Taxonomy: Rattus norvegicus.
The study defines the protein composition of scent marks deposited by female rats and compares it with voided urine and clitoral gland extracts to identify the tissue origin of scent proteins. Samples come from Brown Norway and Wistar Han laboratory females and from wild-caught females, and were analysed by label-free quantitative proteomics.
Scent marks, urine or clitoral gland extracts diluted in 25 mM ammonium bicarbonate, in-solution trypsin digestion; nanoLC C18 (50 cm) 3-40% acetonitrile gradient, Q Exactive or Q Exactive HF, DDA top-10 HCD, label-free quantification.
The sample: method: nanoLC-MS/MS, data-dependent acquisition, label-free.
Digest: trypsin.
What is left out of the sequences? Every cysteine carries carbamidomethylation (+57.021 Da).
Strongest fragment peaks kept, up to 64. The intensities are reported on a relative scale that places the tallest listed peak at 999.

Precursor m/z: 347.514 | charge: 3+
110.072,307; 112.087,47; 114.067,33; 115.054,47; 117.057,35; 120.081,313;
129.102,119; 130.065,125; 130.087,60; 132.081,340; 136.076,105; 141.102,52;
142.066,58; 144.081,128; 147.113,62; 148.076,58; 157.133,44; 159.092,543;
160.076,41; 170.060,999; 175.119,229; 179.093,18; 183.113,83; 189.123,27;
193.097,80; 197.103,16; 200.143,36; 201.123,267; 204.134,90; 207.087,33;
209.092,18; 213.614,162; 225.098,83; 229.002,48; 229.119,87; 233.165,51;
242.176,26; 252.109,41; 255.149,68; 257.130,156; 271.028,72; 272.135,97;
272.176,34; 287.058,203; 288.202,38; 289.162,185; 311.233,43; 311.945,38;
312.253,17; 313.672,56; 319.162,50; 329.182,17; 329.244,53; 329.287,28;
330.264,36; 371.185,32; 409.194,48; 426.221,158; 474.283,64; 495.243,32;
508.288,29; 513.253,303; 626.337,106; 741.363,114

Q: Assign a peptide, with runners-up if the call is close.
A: WLDLSHNR, probability 99%

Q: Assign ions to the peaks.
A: {"110.072": "imm(H)", "112.087": "imm(R-NH3)", "159.092": "imm(W)", "175.119": "y1+", "213.614": "y3++", "257.130": "y4++", "272.135": "y2-NH3+", "272.176": "a2+", "289.162": "y2+", "313.672": "y5++", "371.185": "y6++", "409.194": "y3-NH3+", "426.221": "y3+", "495.243": "y4-H2O+", "513.253": "y4+", "626.337": "y5+", "741.363": "y6+"}

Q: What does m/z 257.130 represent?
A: Ion y4++ is the peak at m/z 257.130: the last 4 residues (SHNR), charge 2+.

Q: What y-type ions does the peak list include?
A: y1, y2, y3, y4, y5 and y6.

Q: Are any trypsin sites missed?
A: No missed cleavages.